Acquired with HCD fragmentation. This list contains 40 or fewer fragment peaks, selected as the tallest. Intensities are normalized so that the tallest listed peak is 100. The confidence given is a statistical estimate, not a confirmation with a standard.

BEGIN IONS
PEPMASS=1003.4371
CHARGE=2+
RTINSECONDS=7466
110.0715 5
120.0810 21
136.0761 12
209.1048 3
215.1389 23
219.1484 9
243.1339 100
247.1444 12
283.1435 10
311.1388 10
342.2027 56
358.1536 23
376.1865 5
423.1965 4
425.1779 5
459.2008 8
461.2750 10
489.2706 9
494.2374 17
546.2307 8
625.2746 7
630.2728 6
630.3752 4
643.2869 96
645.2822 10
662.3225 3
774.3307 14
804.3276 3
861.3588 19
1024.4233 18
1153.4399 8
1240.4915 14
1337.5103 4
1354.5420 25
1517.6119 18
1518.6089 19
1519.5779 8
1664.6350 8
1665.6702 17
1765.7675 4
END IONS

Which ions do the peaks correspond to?
immonium H	110.07
immonium F	120.08
immonium Y	136.08
int. HA	209.10
a2	215.14
int. VF-CO	219.15
b2	243.13
int. VF	247.14
int. FY-CO	283.14
int. FY	311.14
b3	342.20
y3	358.15
int. EVF	376.19
int. PSTH	423.20
y4	459.20
a4	461.28
b4	489.27
int. PSTHA	494.24
y5	546.23
y6-H2O	625.27
y6	643.29
y7	774.33
y8	861.36
y9	1024.42
y11	1240.49
y12-NH3	1337.51
y12	1354.54
y13	1517.61
y13 isotope	1518.61

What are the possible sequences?
1) LEVFYNSEYSMPSTHAM (confidence 0.99)

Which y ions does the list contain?
y3, y4, y5, y6, y7, y8, y9, y11, y12 and y13.

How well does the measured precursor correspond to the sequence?
Calculated m/z 1003.4372 implies an error of -0.1 ppm.

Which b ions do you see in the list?
b2, b3 and b4.